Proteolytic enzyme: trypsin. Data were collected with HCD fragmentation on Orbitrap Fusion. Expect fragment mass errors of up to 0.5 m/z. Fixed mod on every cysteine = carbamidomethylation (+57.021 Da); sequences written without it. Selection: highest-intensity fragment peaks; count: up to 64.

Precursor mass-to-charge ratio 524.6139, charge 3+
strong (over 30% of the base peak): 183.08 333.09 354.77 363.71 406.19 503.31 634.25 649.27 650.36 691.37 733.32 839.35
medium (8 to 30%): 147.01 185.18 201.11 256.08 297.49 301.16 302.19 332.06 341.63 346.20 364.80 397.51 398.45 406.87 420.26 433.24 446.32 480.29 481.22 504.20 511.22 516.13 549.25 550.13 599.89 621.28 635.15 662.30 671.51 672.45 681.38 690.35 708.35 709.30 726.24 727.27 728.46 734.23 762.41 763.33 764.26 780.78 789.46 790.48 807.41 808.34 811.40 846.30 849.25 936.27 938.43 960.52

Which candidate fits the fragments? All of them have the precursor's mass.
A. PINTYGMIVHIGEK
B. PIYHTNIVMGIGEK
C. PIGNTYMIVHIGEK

B: PIYHTNIVMGIGEK.

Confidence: very strong
Peak labels: y1 147.01, a2 183.08, b4++ 256.08, y3 333.09, a3 346.20, b6++ 363.71, b7++ 420.26, y4 446.32, y9++ 481.22, y5 503.31, y5 13C 504.20, b4 511.22, y11++ 599.89, y6 634.25, y6 13C 635.15, b12++ 649.27, y12++ 681.38, b6 726.24, y7 733.32, y7 13C 734.23, b7 839.35, b8 938.43, y9 960.52